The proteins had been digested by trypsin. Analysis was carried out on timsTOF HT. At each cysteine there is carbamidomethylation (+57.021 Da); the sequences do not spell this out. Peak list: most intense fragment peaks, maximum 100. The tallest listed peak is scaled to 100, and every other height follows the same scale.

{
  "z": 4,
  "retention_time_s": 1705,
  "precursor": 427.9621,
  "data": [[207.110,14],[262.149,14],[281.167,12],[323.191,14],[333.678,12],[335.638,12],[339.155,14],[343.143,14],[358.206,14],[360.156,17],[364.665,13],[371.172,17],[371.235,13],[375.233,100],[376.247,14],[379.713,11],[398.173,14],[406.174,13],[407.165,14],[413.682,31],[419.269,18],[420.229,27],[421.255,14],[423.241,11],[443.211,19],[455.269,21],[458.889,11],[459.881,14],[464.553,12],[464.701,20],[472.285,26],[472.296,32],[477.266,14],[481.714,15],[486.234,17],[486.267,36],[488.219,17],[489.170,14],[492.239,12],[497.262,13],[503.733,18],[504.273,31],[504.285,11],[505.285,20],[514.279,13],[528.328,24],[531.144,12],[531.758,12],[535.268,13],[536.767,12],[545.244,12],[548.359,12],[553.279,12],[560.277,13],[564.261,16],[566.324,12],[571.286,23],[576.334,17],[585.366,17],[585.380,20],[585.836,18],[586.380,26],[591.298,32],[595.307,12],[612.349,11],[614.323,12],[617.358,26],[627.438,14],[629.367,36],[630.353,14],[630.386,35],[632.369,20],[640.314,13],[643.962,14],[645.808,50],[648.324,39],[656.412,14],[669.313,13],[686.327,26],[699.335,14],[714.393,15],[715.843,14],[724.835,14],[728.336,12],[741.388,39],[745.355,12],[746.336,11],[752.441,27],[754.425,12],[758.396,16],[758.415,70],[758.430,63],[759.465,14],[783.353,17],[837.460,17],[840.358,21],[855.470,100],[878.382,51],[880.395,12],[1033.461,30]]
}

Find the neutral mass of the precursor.
The calculation (m/z − 1.00728) × 4 returns 1707.819 Da.

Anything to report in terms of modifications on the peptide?
No reportable modification.

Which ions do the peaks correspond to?
262.149 y2 +SR; 375.233 y3 +I; 504.273 y4 +E; 591.298 y5 +S; 648.324 y6 +G; 878.382 y8 +DD; 503.733 y9 2+ +K; 645.808 y11 2+ +HF; 464.553 y12 3+ +T; 724.835 y13 2+ +G; 358.206 y3-NH3; 486.267 y4-H2O; 745.355 y7-H2O; 746.336 y7-NH3; 715.843 y13-H2O 2+

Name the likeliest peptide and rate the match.
FIGTHFKDDGSEISR - confident, 99%